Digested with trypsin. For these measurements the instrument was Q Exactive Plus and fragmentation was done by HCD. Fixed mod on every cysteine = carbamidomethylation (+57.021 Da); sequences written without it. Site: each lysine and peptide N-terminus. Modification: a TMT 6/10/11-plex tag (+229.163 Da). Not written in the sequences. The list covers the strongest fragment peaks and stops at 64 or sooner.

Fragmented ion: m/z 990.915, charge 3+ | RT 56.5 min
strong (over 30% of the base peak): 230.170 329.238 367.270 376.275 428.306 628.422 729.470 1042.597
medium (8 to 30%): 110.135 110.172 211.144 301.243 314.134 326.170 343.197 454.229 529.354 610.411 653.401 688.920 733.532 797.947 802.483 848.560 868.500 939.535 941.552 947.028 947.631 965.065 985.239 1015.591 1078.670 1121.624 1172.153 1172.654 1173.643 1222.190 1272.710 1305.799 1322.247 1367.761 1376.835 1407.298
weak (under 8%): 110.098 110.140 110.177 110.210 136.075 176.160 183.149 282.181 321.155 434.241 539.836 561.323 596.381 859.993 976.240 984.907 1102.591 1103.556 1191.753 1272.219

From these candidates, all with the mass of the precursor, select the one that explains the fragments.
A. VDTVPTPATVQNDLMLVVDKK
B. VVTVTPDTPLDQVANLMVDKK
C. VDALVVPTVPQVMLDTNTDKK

It's B: VVTVTPDTPLDQVANLMVDKK. Number of matched b and y ions: 7 for A, 28 for B and 6 for C.

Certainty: 99%
Peak identities: y1 at 376.275, y2 at 733.532, y2^2+ at 367.270, y3 at 848.560, y4 at 947.631, y5 at 1078.670, y5^2+ at 539.836, y6 at 1191.753, y6^2+ at 596.381, y7 at 1305.799, y7^2+ at 653.401, y8 at 1376.835, y8^2+ at 688.920, y10^2+ at 802.483, y11^2+ at 859.993, y13^2+ at 965.065, y14^2+ at 1015.591, y16^2+ at 1121.624, y17^2+ at 1172.153, y19^2+ at 1272.219, b1 at 329.238, b2 at 428.306, b3 at 529.354, b4 at 628.422, b5 at 729.470, b7 at 941.552, b8 at 1042.597, b11 at 1367.761, b4-18 at 610.411, a1 at 301.243, precursor-18^3+ at 984.907, precursor-17^3+ at 985.239, internal PL-28 at 183.149, internal PL at 211.144, internal TPD at 314.134, internal PLD at 326.170, internal PLDQ at 454.229, whole tag at 230.170, y17^2+ isotope at 1172.654, y19^2+ isotope at 1272.710